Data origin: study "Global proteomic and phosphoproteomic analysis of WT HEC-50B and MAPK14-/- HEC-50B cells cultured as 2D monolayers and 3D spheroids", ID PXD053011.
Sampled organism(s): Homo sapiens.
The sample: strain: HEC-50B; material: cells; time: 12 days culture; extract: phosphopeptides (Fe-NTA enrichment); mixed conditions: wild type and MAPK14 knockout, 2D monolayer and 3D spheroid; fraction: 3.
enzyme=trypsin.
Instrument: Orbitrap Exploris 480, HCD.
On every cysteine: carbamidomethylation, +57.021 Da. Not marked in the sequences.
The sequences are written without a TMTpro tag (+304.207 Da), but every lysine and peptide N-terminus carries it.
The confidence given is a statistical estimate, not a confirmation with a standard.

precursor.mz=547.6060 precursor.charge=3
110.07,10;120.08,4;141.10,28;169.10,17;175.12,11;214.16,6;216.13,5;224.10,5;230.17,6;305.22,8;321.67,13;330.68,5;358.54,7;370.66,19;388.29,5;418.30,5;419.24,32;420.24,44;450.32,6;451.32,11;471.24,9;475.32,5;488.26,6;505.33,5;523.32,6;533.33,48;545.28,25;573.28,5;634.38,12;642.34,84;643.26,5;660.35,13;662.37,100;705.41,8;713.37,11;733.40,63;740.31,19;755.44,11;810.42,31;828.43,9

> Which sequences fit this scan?
DLEAPAPGS[Phospho]PFR
Chance of being right: 0.99

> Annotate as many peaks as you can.
175.12 (y1); 419.24 (y3); 643.26 (y5); 740.31 (y6); 370.66 (y6(2+)); 420.24 (b1); 533.33 (b2); 662.37 (b3); 733.40 (b4); 488.26 (y4-H3PO4); 545.28 (y5-H3PO4); 642.34 (y6-H3PO4); 321.67 (y6-H3PO4(2+)); 713.37 (y7-H3PO4); 810.42 (y8-H3PO4); 505.33 (a2); 634.38 (a3); 705.41 (a4); 141.10 (internal AP-CO); 169.10 (internal AP); 120.08 (imm(F)); 305.22 (whole tag)

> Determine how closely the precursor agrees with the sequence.
Compared with the calculated m/z (547.6050), the error amounts to +1.8 ppm.

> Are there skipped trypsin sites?
The peptide contains none.

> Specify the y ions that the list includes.
y1, y3, y5 and y6.